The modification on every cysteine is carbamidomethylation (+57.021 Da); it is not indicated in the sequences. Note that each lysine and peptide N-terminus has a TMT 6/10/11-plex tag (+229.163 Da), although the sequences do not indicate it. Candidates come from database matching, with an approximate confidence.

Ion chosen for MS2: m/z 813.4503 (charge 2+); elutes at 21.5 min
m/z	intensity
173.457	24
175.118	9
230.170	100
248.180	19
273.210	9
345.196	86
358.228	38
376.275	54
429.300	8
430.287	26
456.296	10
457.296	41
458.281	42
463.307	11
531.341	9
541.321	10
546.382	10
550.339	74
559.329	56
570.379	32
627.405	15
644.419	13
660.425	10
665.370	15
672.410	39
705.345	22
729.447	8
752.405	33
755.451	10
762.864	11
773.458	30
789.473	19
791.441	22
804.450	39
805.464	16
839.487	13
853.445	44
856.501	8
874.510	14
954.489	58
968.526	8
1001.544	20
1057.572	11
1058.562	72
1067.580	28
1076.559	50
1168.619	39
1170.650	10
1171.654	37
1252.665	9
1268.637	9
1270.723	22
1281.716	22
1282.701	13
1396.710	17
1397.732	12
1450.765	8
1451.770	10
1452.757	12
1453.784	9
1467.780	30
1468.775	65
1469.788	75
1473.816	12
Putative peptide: DITLTTSDSSK [0.99]
Calculated mass: 1624.8925 Da
Error: -4.0 ppm
Matched intensity: 57%
Bonds covered: 10 of 10
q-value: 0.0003
Neutral mass: 1624.886 Da
Annotated peaks: 230.170 (cleaved tag), 345.196 (b1), 376.275 (y1), 430.287 (a2), 458.281 (b2), 463.307 (y2), 531.341 (a3), 541.321 (b3-H2O), 550.339 (y3), 559.329 (b3), 644.419 (a4), 665.370 (y4), 672.410 (b4), 752.405 (y5), 755.451 (b5-H2O), 773.458 (b5), 804.450 (precursor-H2O++), 853.445 (y6), 856.501 (b6-H2O), 874.510 (b6), 954.489 (y7), 1058.562 (b8-H2O), 1067.580 (y8), 1076.559 (b8), 1168.619 (y9), 1281.716 (y10)

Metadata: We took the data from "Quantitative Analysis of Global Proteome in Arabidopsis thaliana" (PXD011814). The material is from Arabidopsis thaliana. Liquid nitrogen grinding, urea lysis, TCA precipitation, trypsin digestion, TMT 6-plex labelling, high pH RP-HPLC into 18 fractions, nanoLC-MS/MS on Q Exactive with EASY-nLC 1000. The peptides result from digestion with trypsin. MS/MS on Q Exactive, fragmentation by HCD.